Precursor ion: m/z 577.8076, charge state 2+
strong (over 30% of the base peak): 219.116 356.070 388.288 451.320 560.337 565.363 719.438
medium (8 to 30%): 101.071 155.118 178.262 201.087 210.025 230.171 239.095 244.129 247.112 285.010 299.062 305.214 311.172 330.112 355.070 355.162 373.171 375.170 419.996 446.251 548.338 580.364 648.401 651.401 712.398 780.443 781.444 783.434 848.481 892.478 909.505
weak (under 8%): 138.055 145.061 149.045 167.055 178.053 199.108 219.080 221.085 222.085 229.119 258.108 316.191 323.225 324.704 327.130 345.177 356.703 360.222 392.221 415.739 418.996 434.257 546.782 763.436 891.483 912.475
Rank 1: M(+15.99)VQEAEK(+304.21)
Posterior probability: 0.99
Modified residues: oxidation on M1 and a TMTpro tag on K7
Calculated mass: 1153.5974 Da
Bonds covered: 5 of 6
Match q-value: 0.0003
Source protein: Heat shock cognate 71 kDa protein (Hspa8, P63017)
Location: 518-524
Organism: Mus musculus
Interpreted peaks: 451.320 (y1), 580.364 (y2), 651.401 (y3), 780.443 (y4), 247.112 (b2), 375.170 (b3), 891.483 (y5-NH3), 311.172 (b3-CH4SO), 219.116 (a2), 101.071 (immonium Q), 305.214 (whole tag)

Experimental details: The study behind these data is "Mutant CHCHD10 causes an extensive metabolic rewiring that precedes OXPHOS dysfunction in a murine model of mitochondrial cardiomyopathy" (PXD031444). Sample species: Mus musculus. Conditions of this sample: material: heart. Digestion of the proteins employed trypsin. The instrument was Orbitrap Fusion Lumos, and the fragmentation method was HCD.